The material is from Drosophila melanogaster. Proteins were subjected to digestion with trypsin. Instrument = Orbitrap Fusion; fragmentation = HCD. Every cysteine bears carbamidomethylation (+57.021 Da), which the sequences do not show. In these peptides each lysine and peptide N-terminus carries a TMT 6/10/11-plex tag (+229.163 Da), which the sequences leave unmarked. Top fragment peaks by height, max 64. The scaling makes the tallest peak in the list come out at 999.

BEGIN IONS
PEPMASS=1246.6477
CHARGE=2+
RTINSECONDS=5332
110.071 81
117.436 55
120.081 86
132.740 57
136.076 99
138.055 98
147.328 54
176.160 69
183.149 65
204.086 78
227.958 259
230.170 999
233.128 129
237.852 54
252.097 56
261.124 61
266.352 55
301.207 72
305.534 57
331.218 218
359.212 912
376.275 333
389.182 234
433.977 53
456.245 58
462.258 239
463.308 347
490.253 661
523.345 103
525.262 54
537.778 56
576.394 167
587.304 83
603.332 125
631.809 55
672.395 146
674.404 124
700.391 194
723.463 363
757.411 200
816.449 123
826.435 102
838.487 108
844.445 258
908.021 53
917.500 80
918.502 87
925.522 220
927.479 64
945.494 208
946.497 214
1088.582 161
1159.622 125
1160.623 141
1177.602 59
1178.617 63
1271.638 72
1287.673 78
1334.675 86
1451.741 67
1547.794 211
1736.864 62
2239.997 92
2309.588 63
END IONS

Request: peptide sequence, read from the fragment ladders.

With m/z 1246.6477 and charge 2+, the precursor has a neutral mass of 2491.281 Da.

The y ladder begins at 19.018 (water plus a proton) and is read from the C-terminus:
y1 376.275: +357.257 = K(+229.16)
y2 463.308: +87.033 = S
y3 576.394: +113.086 = L/I
y4 723.463: +147.069 = F
y5 838.487: +115.024 = D
y6 925.522: +87.035 = S
y7 1088.582: +163.060 = Y
y8 1159.622: +71.040 = A
y9 1287.673: +128.051 = Q
y11 1547.794: +260.121 = a gap that could be L/I + M(+15.99), or P + Y
Taking the last y ion from MH+ leaves 944.49 = a gap, left open

b series | from N-terminus | start H+ (1.007):
b1 359.212: +358.205 = E with the terminal +229.16
b2 490.253: +131.041 = M
b3 587.304: +97.051 = P
b4 700.391: +113.087 = L/I
b5 757.411: +57.020 = G
b6 844.445: +87.034 = S
b7 945.494: +101.049 = T

Combined: EMPLGST<gap 260.121>QAYSDFLSK. These steps give only the mass of each gap. Mass does not tell L from I, so L stands for either.

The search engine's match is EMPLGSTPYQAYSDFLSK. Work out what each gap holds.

PY weighs 260.116, for the gap of 260.121.
Whole peptide: calculated 2491.271 Da, measured 2491.281.

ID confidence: firm, 99%
Fragment annotation: 230.170 is whole tag | 359.212 is b1 | 490.253 is b2 | 723.463 is y4 | 463.308 is y2 | 376.275 is y1 | 844.445 is b6 | 462.258 is a2 | 389.182 is internal PYQ | 925.522 is y6 | 331.218 is a1 | 946.497 is b7 isotope | 1547.794 is y11 | 945.494 is b7 | 757.411 is b5 | 700.391 is b4 | 576.394 is y3 | 1088.582 is y7 | 672.395 is a4 | 1160.623 is y8 isotope | 233.128 is internal PY-CO | 1159.622 is y8 | 816.449 is a6 | 838.487 is y5 | 826.435 is b6-H2O | 136.076 is immonium Y | 918.502 is a7 isotope | 120.081 is immonium F | 587.304 is b3 | 917.500 is a7 | 1287.673 is y9 | 927.479 is b7-H2O | 261.124 is internal PY | 456.245 is internal PLGST